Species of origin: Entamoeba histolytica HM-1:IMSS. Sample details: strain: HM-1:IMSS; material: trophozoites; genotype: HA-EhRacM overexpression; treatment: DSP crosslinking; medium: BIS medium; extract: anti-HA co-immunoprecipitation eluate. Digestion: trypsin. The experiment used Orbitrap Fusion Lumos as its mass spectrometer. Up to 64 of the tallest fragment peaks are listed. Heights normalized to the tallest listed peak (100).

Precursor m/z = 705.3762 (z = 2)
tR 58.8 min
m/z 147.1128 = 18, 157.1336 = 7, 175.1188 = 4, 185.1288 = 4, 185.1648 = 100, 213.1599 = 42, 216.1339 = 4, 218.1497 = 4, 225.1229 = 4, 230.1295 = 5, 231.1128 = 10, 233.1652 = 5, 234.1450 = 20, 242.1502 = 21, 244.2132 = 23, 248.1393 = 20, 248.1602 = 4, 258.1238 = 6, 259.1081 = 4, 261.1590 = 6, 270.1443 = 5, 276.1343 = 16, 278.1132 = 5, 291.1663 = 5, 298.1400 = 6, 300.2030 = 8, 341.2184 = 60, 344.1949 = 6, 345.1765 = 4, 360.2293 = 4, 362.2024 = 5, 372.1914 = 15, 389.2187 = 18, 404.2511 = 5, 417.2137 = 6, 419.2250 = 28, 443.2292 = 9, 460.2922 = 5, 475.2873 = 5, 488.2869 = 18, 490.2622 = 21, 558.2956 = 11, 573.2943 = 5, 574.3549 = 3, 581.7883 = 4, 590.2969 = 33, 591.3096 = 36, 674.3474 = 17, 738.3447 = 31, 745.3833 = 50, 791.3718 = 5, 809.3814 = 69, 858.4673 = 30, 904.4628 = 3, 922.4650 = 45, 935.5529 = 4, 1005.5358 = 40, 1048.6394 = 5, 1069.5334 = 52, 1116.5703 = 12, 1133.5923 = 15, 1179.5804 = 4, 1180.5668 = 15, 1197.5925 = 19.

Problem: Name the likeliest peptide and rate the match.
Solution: VIQFLAM(+15.99)TAGQSK
P(correct): 99%

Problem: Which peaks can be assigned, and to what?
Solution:
ion	m/z
y1	147.1128
int(LA-CO)	157.1336
int(LA)	185.1288
a2	185.1648
b2	213.1599
y2-H2O	216.1339
int(FL-CO)	233.1652
y2	234.1450
int(IQ)	242.1502
int(QF-CO)	248.1393
int(FL)	261.1590
int(QF)	276.1343
b3	341.2184
y3-H2O	344.1949
y3-NH3	345.1765
y3	362.2024
int(IQF)	389.2187
y4	419.2250
a4	460.2922
b4	488.2869
y5	490.2622
y6-H2O	573.2943
y11-H2O²⁺	590.2969
y6	591.3096
y7-CH4SO	674.3474
y7	738.3447
y8-CH4SO	745.3833
y8-H2O	791.3718
y8	809.3814
y9-CH4SO	858.4673
y9-H2O	904.4628
y9	922.4650
y10-CH4SO	1005.5358
y10	1069.5334
y11-CH4SO	1133.5923
y11-H2O	1179.5804
y11-NH3	1180.5668
y11	1197.5925

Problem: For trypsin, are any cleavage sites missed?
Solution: Zero.